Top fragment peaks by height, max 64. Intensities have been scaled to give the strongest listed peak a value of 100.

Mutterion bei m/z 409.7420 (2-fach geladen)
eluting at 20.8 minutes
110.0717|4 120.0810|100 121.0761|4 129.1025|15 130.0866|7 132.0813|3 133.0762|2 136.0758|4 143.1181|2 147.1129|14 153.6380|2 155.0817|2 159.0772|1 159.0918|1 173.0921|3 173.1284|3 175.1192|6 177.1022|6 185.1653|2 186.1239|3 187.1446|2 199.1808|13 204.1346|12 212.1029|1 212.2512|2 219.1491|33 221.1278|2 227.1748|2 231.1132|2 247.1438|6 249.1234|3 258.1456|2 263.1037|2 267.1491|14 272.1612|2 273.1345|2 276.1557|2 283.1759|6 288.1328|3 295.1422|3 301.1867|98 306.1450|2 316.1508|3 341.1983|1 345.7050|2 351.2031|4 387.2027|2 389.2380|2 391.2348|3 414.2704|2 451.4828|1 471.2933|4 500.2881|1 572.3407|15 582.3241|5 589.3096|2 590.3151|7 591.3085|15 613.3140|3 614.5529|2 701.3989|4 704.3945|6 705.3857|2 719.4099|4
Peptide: VFTGIPGK
Probability correct: 99%
Mods: none
Formula: C39H63N9O10
Monoisotopic mass: 817.4698 Da
Bond coverage: 7 of 7
Measured neutral mass: 817.469 Da
Termini: one end was not made by the enzyme
Residues whose order the peaks leave open: none
Fragment annotation:
110.0717|4(n/a) 120.0810|100(immonium F) 121.0761|4(n/a) 129.1025|15(y1-H2O) 130.0866|7(y1-NH3) 132.0813|3(n/a) 133.0762|2(n/a) 136.0758|4(n/a) 143.1181|2(n/a) 147.1129|14(y1) 153.6380|2(n/a) 155.0817|2(PG internal) 159.0772|1(TG internal) 159.0918|1(n/a) 173.0921|3(n/a) 173.1284|3(n/a) 175.1192|6(n/a) 177.1022|6(n/a) 185.1653|2(n/a) 186.1239|3(y2-H2O) 187.1446|2(n/a) 199.1808|13(n/a) 204.1346|12(y2) 212.1029|1(n/a) 212.2512|2(n/a) 219.1491|33(a2) 221.1278|2(FT-CO internal) 227.1748|2(n/a) 231.1132|2(FT-H2O internal) 247.1438|6(b2) 249.1234|3(FT internal) 258.1456|2(n/a) 263.1037|2(n/a) 267.1491|14(n/a) 272.1612|2(TGI internal) 273.1345|2(n/a) 276.1557|2(n/a) 283.1759|6(y3-H2O) 288.1328|3(FTG-H2O internal) 295.1422|3(n/a) 301.1867|98(y3) 306.1450|2(FTG internal) 316.1508|3(n/a) 341.1983|1(n/a) 345.7050|2(n/a) 351.2031|4(y7-H2O^2) 387.2027|2(b4-H2O) 389.2380|2(n/a) 391.2348|3(n/a) 414.2704|2(y4) 451.4828|1(n/a) 471.2933|4(y5) 500.2881|1(b5-H2O) 572.3407|15(y6) 582.3241|5(n/a) 589.3096|2(n/a) 590.3151|7(n/a) 591.3085|15(n/a) 613.3140|3(n/a) 614.5529|2(n/a) 701.3989|4(y7-H2O) 704.3945|6(n/a) 705.3857|2(n/a) 719.4099|4(y7)

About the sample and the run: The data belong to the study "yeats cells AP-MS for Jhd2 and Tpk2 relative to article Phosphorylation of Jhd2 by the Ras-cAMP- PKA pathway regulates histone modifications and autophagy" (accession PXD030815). Sampled organism(s): Saccharomyces cerevisiae. Experimental condition: material: affinity-purified protein complexes from cell lysate; medium: YPD rich medium; time: grown to OD600 1.0; extract: anti-FLAG or IgG bead affinity purification, on-bead trypsin digest. Protein cleavage by trypsin. For these measurements the instrument was Q Exactive HF and fragmentation was done by HCD.